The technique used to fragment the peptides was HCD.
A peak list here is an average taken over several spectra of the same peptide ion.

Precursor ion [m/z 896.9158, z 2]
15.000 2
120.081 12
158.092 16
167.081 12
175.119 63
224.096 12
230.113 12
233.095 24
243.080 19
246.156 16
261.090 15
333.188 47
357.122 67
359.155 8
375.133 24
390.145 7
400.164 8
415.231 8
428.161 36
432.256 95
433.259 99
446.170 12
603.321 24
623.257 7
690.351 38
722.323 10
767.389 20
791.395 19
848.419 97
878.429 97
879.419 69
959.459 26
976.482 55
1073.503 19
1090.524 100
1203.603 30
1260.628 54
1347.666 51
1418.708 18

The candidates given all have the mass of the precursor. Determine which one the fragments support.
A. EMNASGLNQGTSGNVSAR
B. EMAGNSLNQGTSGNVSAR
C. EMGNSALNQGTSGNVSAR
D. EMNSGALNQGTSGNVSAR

Answer: A (EMNASGLNQGTSGNVSAR). The counts of b and y ions that match are 17 for A, 12 for B, 12 for C and 14 for D.

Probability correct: 99%
Fragment assignments:
  1090.524 y11
  848.419 y9
  432.256 y4
  357.122 b3-H2O
  175.119 y1
  976.482 y10
  1260.628 y13
  1347.666 y14
  333.188 y3
  690.351 y7
  428.161 b4-H2O
  1203.603 y12
  959.459 y10-NH3
  375.133 b3
  603.321 y6
  233.095 a2
  243.080 b2-H2O
  1073.503 y11-NH3
  791.395 y8
  1418.708 y15
  158.092 y1-NH3
  246.156 y2
  261.090 b2
  446.170 b4
  415.231 y4-NH3